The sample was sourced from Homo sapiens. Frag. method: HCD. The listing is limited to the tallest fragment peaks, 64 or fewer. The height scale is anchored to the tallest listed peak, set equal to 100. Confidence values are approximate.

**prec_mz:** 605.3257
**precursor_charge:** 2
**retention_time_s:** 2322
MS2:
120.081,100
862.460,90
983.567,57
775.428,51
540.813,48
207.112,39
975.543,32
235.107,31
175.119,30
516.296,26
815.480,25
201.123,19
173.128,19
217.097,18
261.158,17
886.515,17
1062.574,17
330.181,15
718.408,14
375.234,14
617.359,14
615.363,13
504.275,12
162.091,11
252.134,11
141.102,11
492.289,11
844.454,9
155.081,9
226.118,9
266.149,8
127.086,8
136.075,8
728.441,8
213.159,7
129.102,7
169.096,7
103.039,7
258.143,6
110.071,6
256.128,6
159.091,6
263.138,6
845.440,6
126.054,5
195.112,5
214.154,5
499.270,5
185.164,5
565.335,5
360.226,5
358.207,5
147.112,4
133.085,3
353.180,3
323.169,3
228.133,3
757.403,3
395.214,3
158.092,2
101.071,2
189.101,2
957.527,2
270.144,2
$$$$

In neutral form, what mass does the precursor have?
With 1.00728 as the proton mass, (m/z − 1.00728) × 2 = 1208.637 Da.

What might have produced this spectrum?
* FSLSGTLETVR - 99%

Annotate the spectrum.
- y1 +R, 175.12
- y3 +TV, 375.23
- y4 +E, 504.28
- y5 +L, 617.36
- y6 +T, 718.41
- y7 +G, 775.43
- y8 +S, 862.46
- y9 +L, 975.54
- y10 +S, 1062.57
- b2 +FS, 235.11
- y1-NH3, 158.09
- y3-NH3, 358.21
- y8-H2O, 844.45
- y8-NH3, 845.44
- y9-H2O, 957.53
- b2-H2O, 217.10
- b3-H2O, 330.18
- a2, 207.11
- int(SL-CO), 173.13
- int(SL), 201.12
- int(LSG), 258.14
- imm. F, 120.08

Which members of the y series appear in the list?
y1, y3, y4, y5, y6, y7, y8, y9 and y10.